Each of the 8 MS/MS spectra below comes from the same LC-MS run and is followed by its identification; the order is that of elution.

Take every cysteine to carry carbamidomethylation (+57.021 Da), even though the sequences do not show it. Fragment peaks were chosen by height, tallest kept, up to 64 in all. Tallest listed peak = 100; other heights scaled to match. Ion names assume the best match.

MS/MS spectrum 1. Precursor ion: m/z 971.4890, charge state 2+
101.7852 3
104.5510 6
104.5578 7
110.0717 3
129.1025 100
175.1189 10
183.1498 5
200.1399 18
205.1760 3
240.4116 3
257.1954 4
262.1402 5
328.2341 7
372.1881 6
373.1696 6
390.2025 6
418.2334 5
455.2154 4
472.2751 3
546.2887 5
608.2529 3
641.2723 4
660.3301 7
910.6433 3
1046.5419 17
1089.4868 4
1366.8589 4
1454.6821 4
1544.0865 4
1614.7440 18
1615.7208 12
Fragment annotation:
129.1025 y1-H2O
200.1399 b2
262.1402 y2
328.2341 b3
372.1881 y3-H2O
373.1696 y3-NH3
390.2025 y3
418.2334 b8-H2O²⁺
455.2154 internal PLED
546.2887 y5
660.3301 y6
1089.4868 y9
1614.7440 y14
Best hit: AKKPLEDADQWNGVQDK (90%)
Chemical formula: C84H132N24O29
Intensity explained: 66%
Protein's organism: Bordetella bronchiseptica
Order not shown by the fragments: A1-K2, P4-A8, D9-W11, G13-V14, D16-K17

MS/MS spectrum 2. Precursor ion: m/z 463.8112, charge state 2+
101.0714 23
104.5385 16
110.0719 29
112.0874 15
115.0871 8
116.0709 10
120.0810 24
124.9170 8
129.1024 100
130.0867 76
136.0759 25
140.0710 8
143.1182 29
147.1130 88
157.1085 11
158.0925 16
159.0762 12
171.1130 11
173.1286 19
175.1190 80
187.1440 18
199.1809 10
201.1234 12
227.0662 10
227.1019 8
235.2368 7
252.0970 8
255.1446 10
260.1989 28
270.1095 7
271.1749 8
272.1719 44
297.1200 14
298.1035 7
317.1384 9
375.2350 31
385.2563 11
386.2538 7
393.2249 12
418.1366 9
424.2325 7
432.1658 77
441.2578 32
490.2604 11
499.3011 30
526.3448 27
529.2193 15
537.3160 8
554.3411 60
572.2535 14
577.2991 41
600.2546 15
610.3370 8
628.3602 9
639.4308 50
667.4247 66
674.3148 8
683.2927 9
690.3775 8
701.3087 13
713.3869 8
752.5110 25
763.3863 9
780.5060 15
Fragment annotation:
112.0874 imm R-NH3
129.1024 y1-H2O
130.0867 y1-NH3
147.1130 y1
260.1989 y2
424.2325 b4-NH3
441.2578 b4
526.3448 a5
537.3160 b5-NH3
554.3411 b5
639.4308 a6
667.4247 b6
752.5110 a7
780.5060 b7
Best hit: RLNGLLLK (95%)
Chemical formula: C42H79N13O10
Intensity explained: 41%
Protein's organism: Bordetella bronchiseptica
Order not shown by the fragments: R1-G4

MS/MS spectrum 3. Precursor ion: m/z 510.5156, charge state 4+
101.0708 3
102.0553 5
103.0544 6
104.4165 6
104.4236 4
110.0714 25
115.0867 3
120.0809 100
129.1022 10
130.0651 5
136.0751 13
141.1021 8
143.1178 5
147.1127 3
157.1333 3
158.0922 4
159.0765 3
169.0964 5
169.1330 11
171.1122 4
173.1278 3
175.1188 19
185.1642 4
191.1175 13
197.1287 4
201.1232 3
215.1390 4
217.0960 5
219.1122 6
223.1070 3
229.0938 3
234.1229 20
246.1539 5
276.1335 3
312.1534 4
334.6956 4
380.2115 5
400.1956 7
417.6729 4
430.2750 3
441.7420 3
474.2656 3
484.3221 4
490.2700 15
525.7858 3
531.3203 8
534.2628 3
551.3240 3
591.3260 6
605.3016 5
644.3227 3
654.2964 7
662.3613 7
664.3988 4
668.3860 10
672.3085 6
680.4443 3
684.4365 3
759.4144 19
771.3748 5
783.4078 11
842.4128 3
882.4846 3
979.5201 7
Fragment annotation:
110.0714 imm H
120.0809 imm F
141.1021 internal AP-CO
143.1178 internal AV-CO
158.0922 y1-NH3
159.0765 internal SA
169.0964 internal AP
169.1330 internal PV-CO
171.1122 internal AV
175.1188 y1
191.1175 internal AF-CO
197.1287 internal PV
219.1122 internal AF
246.1539 y2
276.1335 b3
312.1534 internal PVD
334.6956 y6²⁺
430.2750 y4
441.7420 y8²⁺
490.2700 y9²⁺
525.7858 y10²⁺
531.3203 y5
654.2964 b7-H2O
668.3860 y6
672.3085 b7
771.3748 b8
783.4078 y7
842.4128 b9
882.4846 y8
979.5201 y9
Best hit: FGAHTSAVAFAPVDHTAIAR (99%)
Chemical formula: C92H139N27O26
Intensity explained: 62%
Protein's organism: Bordetella bronchiseptica
Order not shown by the fragments: F1-A3, H4-A7, A17-I18

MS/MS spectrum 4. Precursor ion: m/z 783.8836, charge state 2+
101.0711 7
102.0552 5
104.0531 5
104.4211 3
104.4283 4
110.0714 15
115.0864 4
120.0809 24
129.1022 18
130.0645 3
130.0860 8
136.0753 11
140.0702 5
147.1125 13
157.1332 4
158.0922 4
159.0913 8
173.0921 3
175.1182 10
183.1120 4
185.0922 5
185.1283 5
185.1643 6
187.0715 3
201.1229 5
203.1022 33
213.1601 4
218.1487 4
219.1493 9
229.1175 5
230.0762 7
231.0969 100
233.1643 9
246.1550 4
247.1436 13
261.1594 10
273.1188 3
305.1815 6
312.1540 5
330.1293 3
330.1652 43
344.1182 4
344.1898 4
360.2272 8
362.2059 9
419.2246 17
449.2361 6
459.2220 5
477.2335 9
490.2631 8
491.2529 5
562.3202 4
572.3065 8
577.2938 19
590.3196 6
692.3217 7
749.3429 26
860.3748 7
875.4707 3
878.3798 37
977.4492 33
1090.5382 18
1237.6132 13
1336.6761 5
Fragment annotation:
102.0552 imm E
120.0809 imm F
129.1022 y1-H2O
130.0860 y1-NH3
147.1125 y1
185.1643 internal LV-CO
187.0715 internal EG
201.1229 y2-NH3
203.1022 a2
213.1601 internal LV
218.1487 y2
219.1493 internal VF-CO
229.1175 internal EV
231.0969 b2
233.1643 internal FL-CO
247.1436 internal VF
261.1594 internal FL
273.1188 internal SAGG
305.1815 y3
312.1540 b3-H2O
330.1652 b3
344.1898 y4-H2O
360.2272 internal VFL
362.2059 y4
419.2246 y5
449.2361 a4
459.2220 b4-H2O
477.2335 b4
490.2631 y6
562.3202 a5
572.3065 b5-H2O
577.2938 y7
590.3196 b5
692.3217 y8
749.3429 y9
860.3748 y10-H2O
878.3798 y10
977.4492 y11
1090.5382 y12
1237.6132 y13
1336.6761 y14
Best hit: TEVFLVEGDSAGGSAK (99%)
Chemical formula: C67H107N17O26
Intensity explained: 82%
Protein's organism: Bordetella bronchiseptica
Order not shown by the fragments: T1-E2

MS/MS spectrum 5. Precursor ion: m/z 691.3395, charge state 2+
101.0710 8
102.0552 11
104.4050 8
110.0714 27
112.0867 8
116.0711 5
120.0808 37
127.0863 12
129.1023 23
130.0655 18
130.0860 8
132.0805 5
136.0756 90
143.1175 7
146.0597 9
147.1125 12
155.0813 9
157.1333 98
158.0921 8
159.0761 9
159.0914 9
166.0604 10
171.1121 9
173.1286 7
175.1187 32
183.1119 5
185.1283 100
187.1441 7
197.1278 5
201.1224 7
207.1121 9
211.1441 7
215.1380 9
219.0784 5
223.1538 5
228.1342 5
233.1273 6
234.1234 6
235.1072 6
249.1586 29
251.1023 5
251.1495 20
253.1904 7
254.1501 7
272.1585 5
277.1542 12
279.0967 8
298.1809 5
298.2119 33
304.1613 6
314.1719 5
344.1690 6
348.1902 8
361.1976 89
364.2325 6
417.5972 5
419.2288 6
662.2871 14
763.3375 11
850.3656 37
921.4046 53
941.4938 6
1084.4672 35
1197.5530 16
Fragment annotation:
102.0552 imm E
112.0867 imm R-NH3
136.0756 imm Y
157.1333 a2
158.0921 y1-NH3
159.0761 internal AS
159.0914 imm W
175.1187 y1
185.1283 b2
207.1121 internal YA-CO
235.1072 internal YA
249.1586 internal LY-CO
277.1542 internal LY
298.2119 b3
344.1690 y2-NH3
348.1902 internal LYA
361.1976 y2
662.2871 y5
763.3375 y6
850.3656 y7
921.4046 y8
1084.4672 y9
1197.5530 y10
Best hit: AILYASTGEDWR (99%)
Chemical formula: C62H92N16O20
Intensity explained: 66%
Protein's organism: Bordetella bronchiseptica
Order not shown by the fragments: A1-I2, G8-D10

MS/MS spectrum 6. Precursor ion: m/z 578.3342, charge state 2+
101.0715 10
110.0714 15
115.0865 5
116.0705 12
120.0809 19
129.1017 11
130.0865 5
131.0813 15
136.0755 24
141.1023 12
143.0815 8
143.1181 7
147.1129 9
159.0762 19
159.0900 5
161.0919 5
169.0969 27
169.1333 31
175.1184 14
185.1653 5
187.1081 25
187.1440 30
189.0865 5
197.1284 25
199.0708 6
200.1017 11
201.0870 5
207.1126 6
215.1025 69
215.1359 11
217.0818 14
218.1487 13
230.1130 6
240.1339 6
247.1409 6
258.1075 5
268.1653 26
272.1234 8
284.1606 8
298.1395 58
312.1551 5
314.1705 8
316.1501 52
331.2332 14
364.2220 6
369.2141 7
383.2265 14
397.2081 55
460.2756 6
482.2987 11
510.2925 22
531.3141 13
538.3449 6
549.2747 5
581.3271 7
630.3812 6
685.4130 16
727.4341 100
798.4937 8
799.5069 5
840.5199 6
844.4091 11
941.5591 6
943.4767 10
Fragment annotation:
129.1017 y1-H2O
130.0865 y1-NH3
147.1129 y1
187.1081 a2
215.1025 b2
218.1487 y2
268.1653 internal PVA
298.1395 b3-H2O
314.1705 internal AEI
316.1501 b3
331.2332 y3
364.2220 y7²⁺
397.2081 internal PVAE
460.2756 y4
510.2925 internal PVAEI
531.3141 y5
581.3271 internal PVAEIA
630.3812 y6
727.4341 y7
840.5199 y8
941.5591 y9
Best hit: VDTLPVAEIAK (99%)
Chemical formula: C52H90N12O17
Intensity explained: 52%
Protein's organism: Bordetella bronchiseptica
Order not shown by the fragments: V1-D2

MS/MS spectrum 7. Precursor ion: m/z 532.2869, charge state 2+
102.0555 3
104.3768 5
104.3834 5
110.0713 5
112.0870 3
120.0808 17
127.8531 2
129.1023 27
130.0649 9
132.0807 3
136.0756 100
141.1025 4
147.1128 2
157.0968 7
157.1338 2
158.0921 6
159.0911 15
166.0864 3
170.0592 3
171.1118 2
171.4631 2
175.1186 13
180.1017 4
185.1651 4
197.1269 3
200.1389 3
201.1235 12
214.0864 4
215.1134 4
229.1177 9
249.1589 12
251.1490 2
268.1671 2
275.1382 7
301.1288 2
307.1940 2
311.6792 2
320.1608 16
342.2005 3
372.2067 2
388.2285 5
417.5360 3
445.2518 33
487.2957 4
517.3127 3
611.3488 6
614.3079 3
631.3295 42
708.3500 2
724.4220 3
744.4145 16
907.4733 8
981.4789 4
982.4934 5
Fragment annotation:
112.0870 imm R-NH3
129.1023 a2
136.0756 imm Y
157.0968 b2
158.0921 y1-NH3
159.0911 imm W
175.1186 y1
215.1134 y2-NH3
301.1288 internal WGG
320.1608 b3
388.2285 y4
445.2518 y5
614.3079 y6-NH3
631.3295 y6
744.4145 y7
907.4733 y8
Best hit: GVYLWGGVGR (99%)
Chemical formula: C50H74N14O12
Intensity explained: 64%
Protein's organism: Bordetella bronchiseptica
Order not shown by the fragments: G1-V2, G7-G9

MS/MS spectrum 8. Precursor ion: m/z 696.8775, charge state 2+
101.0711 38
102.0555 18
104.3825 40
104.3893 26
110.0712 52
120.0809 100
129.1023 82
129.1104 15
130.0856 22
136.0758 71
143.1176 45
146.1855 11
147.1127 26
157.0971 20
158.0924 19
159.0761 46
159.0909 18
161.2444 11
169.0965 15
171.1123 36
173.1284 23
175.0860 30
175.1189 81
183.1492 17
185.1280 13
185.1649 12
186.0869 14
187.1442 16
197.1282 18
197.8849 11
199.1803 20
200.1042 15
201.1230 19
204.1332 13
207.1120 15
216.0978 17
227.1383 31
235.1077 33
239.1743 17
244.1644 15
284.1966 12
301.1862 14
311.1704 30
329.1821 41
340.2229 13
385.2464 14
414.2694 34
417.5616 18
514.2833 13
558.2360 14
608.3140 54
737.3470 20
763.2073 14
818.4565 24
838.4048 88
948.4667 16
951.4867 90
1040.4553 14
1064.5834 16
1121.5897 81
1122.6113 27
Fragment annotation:
101.0711 imm Q
102.0555 imm E
120.0809 imm F
158.0924 y1-NH3
159.0761 b2
175.1189 y1
244.1644 a3
284.1966 internal IGL
301.1862 a4
311.1704 b4-H2O
329.1821 b4
385.2464 internal GLLT
608.3140 y5
838.4048 y7
951.4867 y8
1121.5897 y10
Best hit: TGIGLLTEQSAFR (99%)
Chemical formula: C61H101N17O20
Intensity explained: 41%
Protein's organism: Bordetella bronchiseptica
Order not shown by the fragments: T1-G2, T7-E8, Q9-F12

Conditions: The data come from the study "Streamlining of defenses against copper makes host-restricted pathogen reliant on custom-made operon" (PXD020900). This one is from Bordetella bronchiseptica. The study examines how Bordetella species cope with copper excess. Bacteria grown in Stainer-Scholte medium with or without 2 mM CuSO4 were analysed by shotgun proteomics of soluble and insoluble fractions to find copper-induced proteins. Sample details: material: cells; medium: Stainer-Scholte medium. The proteins were cleaved with trypsin. The instrument used was Q Exactive.